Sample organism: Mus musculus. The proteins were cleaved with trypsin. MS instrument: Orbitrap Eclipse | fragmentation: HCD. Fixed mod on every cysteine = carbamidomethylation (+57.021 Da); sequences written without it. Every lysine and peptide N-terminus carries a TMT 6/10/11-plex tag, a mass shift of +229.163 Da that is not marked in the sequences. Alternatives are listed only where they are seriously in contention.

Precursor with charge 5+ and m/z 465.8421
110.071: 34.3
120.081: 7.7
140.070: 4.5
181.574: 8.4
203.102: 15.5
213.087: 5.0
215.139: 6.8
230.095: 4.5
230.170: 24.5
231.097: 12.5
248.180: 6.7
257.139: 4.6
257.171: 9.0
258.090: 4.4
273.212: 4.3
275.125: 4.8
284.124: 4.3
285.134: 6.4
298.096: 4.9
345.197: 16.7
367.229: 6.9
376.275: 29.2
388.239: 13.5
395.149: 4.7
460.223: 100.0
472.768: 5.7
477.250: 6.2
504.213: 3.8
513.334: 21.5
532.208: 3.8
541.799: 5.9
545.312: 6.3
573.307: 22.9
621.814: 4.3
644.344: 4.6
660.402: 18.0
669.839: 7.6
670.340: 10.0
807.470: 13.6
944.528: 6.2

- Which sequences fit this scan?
  DDIATELPCHHFFHK
Match confidence: 0.99

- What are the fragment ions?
  110.071,imm(H)
120.081,imm(F)
203.102,internal TE-CO
213.087,internal TE-H2O
230.095,internal PC-CO
230.170,cleaved tag
231.097,internal TE
257.139,internal HF-CO
257.171,y2(2+)
258.090,internal PC
275.125,internal HH
285.134,internal HF
298.096,internal CH
345.197,b1
376.275,y1
395.149,internal PCH
460.223,b2
472.768,y5(2+)
513.334,y2
532.208,internal PCHH
545.312,a3
573.307,b3
644.344,b4
660.402,y3
669.839,y8(2+)
670.340,y8(2+)+i
807.470,y4
944.528,y5

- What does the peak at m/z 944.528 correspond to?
  The m/z 944.528 peak is y5, meaning the last 5 residues (HFFHK), charge 1+.

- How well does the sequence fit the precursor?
  Compared with the calculated m/z (465.8428), the error amounts to -1.6 ppm.